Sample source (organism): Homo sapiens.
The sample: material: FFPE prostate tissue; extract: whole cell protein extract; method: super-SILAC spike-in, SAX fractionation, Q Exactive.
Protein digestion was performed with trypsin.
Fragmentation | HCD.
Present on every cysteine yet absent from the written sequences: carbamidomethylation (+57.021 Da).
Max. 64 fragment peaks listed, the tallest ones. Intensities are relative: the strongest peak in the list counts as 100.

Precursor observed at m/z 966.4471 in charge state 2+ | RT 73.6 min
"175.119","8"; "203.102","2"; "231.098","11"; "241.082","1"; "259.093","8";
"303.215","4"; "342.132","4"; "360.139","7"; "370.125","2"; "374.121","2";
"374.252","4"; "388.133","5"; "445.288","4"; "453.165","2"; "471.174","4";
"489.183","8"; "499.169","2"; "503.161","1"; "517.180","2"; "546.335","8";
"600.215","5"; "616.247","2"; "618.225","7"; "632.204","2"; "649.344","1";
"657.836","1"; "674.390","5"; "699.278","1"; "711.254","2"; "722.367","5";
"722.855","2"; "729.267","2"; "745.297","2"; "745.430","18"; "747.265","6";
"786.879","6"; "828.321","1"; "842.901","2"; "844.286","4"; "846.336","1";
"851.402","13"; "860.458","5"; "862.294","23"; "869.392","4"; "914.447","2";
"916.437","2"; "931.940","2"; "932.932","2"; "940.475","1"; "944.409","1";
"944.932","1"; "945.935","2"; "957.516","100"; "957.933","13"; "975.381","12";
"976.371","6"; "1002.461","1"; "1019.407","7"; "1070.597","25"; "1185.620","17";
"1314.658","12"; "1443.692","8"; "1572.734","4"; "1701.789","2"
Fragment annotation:
ion	m/z
y9	957.516
y10	1070.597
b7	862.294
y7	745.430
y11	1185.620
p-NH3++	957.933
y15++	851.402
y12	1314.658
b8	975.381
b2	231.098
b4	489.183
y1	175.119
y13	1443.692
y5	546.335
int. EE	259.093
b5	618.225
b3	360.139
b6	747.265
y14++	786.879
int. EEE	388.133
y6	674.390
b5-H2O	600.215
y8	860.458
y2	303.215
y4	445.288
y3	374.252
b3-H2O	342.132
b7-H2O	844.286
b4-H2O	471.174
y14	1572.734
a2	203.102
int. EEE-H2O	370.125
int. EEEE	517.180
int. EED	374.121
y15	1701.789
int. EE-H2O	241.082
y9-NH3	940.475
int. EEED	503.161
y12++	657.836
Shortlist: {"TEEEEEDLPDAQTAAKR": "confident"}
Precursor error: +2.1 ppm | Bonds covered: 15 of 16 | Protein match: Regulator of G-protein signaling 10 (RGS10, O43665) | Protein positions: 158-174 | Organism: Homo sapiens